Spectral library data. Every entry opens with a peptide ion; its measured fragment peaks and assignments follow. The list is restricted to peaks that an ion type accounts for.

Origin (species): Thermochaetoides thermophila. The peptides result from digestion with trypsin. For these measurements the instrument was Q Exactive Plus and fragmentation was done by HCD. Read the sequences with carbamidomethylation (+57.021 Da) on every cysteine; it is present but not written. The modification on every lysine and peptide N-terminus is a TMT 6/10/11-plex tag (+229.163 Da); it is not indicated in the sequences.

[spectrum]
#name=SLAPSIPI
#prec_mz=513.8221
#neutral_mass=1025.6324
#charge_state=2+
| m/z (Th) | height [%] | annotation |
| :--- | :--- | :--- |
| 229.154 | 100.0 | y2 |
| 230.169 | 2.2 | tag ion |
| 317.201 | 4.0 | b1 |
| 402.290 | 2.2 | a2 |
| 430.285 | 12.2 | b2 |
| 473.327 | 3.8 | a3 |
| 501.322 | 42.7 | b3 |
| 598.375 | 3.6 | b4 |
| 657.412 | 8.9 | a5 |
| 667.396 | 20.5 | b5-18 |
| 685.406 | 57.0 | b5 |
| 770.496 | 28.1 | a6 |
| 780.480 | 9.6 | b6-18 |
| 798.491 | 20.8 | b6 |
Probability: 0.99

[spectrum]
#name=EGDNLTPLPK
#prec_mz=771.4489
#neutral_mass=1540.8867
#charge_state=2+
| m/z (Th) | height [%] | annotation |
| :--- | :--- | :--- |
| 230.170 | 27.9 | tag ion |
| 331.217 | 3.7 | a1 |
| 359.212 | 9.6 | b1 |
| 376.274 | 7.8 | y1 |
| 416.235 | 3.7 | b2 |
| 473.327 | 100.0 | y2 |
| 531.260 | 40.9 | b3 |
| 586.412 | 4.3 | y3 |
| 645.303 | 21.2 | b4 |
| 683.464 | 64.4 | y4 |
| 730.391 | 12.0 | a5 |
| 758.387 | 29.1 | b5 |
| 762.445 | 17.8 | parent-18^2+ |
| 762.940 | 27.4 | parent-17^2+ |
| 784.511 | 19.0 | y5 |
| 831.439 | 8.5 | a6 |
| 841.423 | 11.2 | b6-18 |
| 859.434 | 50.6 | b6 |
| 897.593 | 4.1 | y6 |
| 938.479 | 2.4 | b7-18 |
| 956.490 | 4.1 | b7 |
| 1011.638 | 16.5 | y7 |
| 1041.576 | 10.6 | a8 |
| 1052.551 | 2.2 | b8-17 |
| 1069.570 | 35.0 | b8 |
| 1183.687 | 7.4 | y9 |
Probability: 0.99

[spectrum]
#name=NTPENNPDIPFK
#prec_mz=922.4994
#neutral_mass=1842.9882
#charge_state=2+
| m/z (Th) | height [%] | annotation |
| :--- | :--- | :--- |
| 213.086 | 3.7 | int. PD |
| 230.169 | 40.8 | tag ion |
| 316.217 | 5.3 | a1 |
| 344.212 | 30.4 | b1 |
| 376.274 | 28.0 | y1 |
| 417.265 | 22.7 | a2 |
| 445.259 | 42.4 | b2 |
| 455.187 | 3.7 | int. PENN |
| 523.343 | 6.1 | y2 |
| 620.395 | 100.0 | y3 |
| 643.357 | 3.0 | a4 |
| 667.266 | 3.9 | int. PENNPD |
| 671.354 | 9.5 | b4 |
| 733.479 | 29.9 | y4 |
| 785.398 | 12.0 | b5 |
| 871.446 | 6.8 | a6 |
| 882.416 | 3.4 | b6-17 |
| 899.442 | 20.6 | b6 |
| 945.559 | 16.7 | y6 |
| 1094.498 | 5.6 | b8-17 |
| 1111.519 | 23.0 | b8 |
| 1224.605 | 6.1 | b9 |
Probability: 0.99

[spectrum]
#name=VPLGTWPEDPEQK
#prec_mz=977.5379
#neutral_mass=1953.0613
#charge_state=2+
| m/z (Th) | height [%] | annotation |
| :--- | :--- | :--- |
| 183.149 | 3.0 | int. PL-28 |
| 211.143 | 2.8 | int. PL |
| 230.170 | 63.2 | tag ion |
| 268.164 | 3.0 | int. PLG |
| 301.243 | 35.4 | a1 |
| 329.237 | 52.7 | b1 |
| 342.129 | 3.8 | int. PED |
| 358.263 | 5.7 | y1-18 |
| 369.213 | 4.4 | int. PLGT |
| 376.275 | 17.2 | y1 |
| 504.333 | 10.1 | y2 |
| 536.278 | 3.1 | y7^2+ |
| 539.374 | 7.9 | b3 |
| 555.292 | 4.6 | int. PLGTW |
| 596.395 | 4.1 | b4 |
| 669.448 | 3.3 | a5 |
| 697.444 | 11.8 | b5 |
| 730.428 | 100.0 | y4 |
| 813.421 | 6.3 | y12^2+ |
| 845.456 | 9.0 | y5 |
| 855.527 | 5.5 | a6 |
| 883.522 | 10.3 | b6 |
| 968.538 | 3.8 | parent-18^2+ |
| 974.495 | 3.3 | y6 |
| 1071.549 | 45.7 | y7 |
| 1109.616 | 2.6 | b8 |
| 1224.643 | 18.0 | b9 |
| 1257.630 | 6.4 | y8 |
| 1415.697 | 3.4 | y10 |
| 1416.694 | 4.1 | y10 isotope |
| 1625.835 | 11.2 | y12 |
Probability: 0.99

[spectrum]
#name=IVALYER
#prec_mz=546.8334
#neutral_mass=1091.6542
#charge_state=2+
| m/z (Th) | height [%] | annotation |
| :--- | :--- | :--- |
| 112.087 | 7.1 | R-17 immonium |
| 136.075 | 35.6 | Y immonium |
| 157.108 | 2.8 | y1-18 |
| 158.092 | 12.7 | y1-17 |
| 175.118 | 100.0 | y1 |
| 230.169 | 64.6 | tag ion |
| 265.117 | 3.6 | int. YE-28 |
| 284.195 | 5.0 | int. VAL |
| 287.134 | 12.1 | y2-17 |
| 293.111 | 8.2 | int. YE |
| 304.160 | 3.4 | y2 |
| 315.258 | 23.4 | a1 |
| 343.253 | 35.3 | b1 |
| 442.321 | 22.1 | b2 |
| 450.197 | 15.6 | y3-17 |
| 467.224 | 4.8 | y3 |
| 485.363 | 2.8 | a3 |
| 513.358 | 67.5 | b3 |
| 537.826 | 8.7 | parent-18^2+ |
| 563.282 | 3.1 | y4-17 |
| 580.306 | 7.4 | y4 |
| 598.447 | 6.2 | a4 |
| 626.442 | 100.0 | b4 |
| 651.346 | 21.5 | y5 |
| 750.413 | 68.1 | y6 |
| 761.513 | 9.2 | a5 |
| 789.506 | 44.9 | b5 |
| 890.553 | 6.2 | a6 |
| 918.551 | 36.6 | b6 |
Probability: 0.99